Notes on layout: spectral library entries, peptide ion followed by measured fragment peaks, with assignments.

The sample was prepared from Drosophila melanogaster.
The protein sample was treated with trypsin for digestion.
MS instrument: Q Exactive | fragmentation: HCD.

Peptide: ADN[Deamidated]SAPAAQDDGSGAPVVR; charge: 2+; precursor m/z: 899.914
115.087 8 internal AA-CO
129.102 12
130.097 4
138.055 4
141.065 10
141.102 17 internal AP-CO
143.081 12 internal AA
147.112 8
157.060 8
159.076 10 a2
169.097 43 internal AP
175.071 12 internal N[Deamidated]S-CO
175.119 40 y1
185.055 9 internal N[Deamidated]S-H2O
187.071 13 b2
187.108 4
200.102 4 internal AQ
203.066 4 internal N[Deamidated]S
212.103 4
213.086 8
228.134 9
232.093 3
240.134 40 internal APA
256.092 19
257.076 3
257.160 13 y2-NH3
258.108 11
274.103 9 a3
274.187 10 y2
284.124 3
297.154 10
300.083 5 internal DN[Deamidated]S-H2O
302.097 4 b3
311.171 7 internal APAA
313.146 3
315.166 14
318.091 3 internal DN[Deamidated]S
325.113 4
327.130 10
343.123 5
345.139 4
353.107 19
355.160 11
363.190 3
368.192 21 internal PAAQ
371.119 21 b4-H2O
379.123 3
380.191 3
389.130 4 b4
396.148 4
397.135 10
398.201 5
414.160 8
424.144 10
426.199 10
432.171 4 a5
442.154 13 b5-H2O
453.281 9 y4-NH3
460.167 10 b5
470.308 57 y4
483.217 17 internal PAAQD
541.344 10 y5
598.248 11 internal PAAQDD
598.369 20 y6
628.255 12 b7
661.820 12 y14-NH3++
670.333 86 y14++
678.310 3
685.398 13 y7
705.847 21 y15++
725.300 3
742.419 65 y8
767.349 4
810.316 3
822.320 3
840.331 3
850.906 8
851.411 10
852.359 4
856.369 3
857.448 40 y9
858.471 13
860.384 3
870.356 8
878.411 7
882.393 9
902.363 13
972.475 59 y10
1046.455 3
1082.518 10 y11-H2O
1083.505 10 y11-NH3
1100.530 50 y11
1137.514 3
1171.566 49 y12
1242.604 23 y13
1321.637 4 y14-H2O
1322.639 8 y14-NH3
1339.659 100 y14
1342.649 3
1410.687 4 y15
Conf.: near certain, 99%